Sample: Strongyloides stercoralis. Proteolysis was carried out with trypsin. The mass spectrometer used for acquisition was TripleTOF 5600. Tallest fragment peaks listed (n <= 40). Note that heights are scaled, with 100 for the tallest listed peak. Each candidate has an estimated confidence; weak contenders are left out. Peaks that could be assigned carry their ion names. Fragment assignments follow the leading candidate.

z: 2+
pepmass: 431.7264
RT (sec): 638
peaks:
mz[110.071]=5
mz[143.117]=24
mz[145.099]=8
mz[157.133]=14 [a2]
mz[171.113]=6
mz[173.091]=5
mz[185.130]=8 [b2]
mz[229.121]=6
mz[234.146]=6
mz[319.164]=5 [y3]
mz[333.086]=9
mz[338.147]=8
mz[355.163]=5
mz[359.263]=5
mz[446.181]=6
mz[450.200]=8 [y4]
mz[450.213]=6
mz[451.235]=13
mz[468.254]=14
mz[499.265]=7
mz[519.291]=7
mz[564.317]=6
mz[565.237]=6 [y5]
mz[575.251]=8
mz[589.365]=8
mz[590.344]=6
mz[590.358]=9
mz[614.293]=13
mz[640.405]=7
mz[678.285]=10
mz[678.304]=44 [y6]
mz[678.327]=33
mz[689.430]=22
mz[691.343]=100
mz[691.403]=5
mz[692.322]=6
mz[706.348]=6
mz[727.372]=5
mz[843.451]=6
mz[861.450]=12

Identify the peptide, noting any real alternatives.
- AILDMGDK	confident, 98%